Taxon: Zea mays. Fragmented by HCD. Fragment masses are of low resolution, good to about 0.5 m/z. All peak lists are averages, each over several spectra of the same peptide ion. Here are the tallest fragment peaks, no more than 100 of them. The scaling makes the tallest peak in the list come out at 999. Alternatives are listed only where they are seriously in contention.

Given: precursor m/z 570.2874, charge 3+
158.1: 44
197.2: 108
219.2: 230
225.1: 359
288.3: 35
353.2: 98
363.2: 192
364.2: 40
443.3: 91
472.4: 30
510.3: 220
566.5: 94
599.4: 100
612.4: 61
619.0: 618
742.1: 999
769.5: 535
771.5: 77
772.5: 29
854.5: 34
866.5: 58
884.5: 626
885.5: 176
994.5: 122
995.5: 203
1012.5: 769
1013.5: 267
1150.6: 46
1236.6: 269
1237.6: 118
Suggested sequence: LLFVSHQDGTTFMGR
Confidence: 0.99
Elemental formula: C76H117N21O22S | Monoisotopic mass: 1707.8403 Da | Backbone bonds with an ion: 7 of 14 | Residues whose order the peaks leave open: F3-V4, S5-H6, G9-T11, M13-R15
Assigned peaks:
158.1: y1-NH3
363.2: y3
364.2: y3 isotope
510.3: y4
566.5: y10-H2O++
619.0: y11++
742.1: y13++
769.5: y7
866.5: y8-H2O
884.5: y8
885.5: y8 isotope
994.5: y9-H2O
995.5: y9-NH3
1012.5: y9
1013.5: y9 isotope
1236.6: y11
1237.6: y11 isotope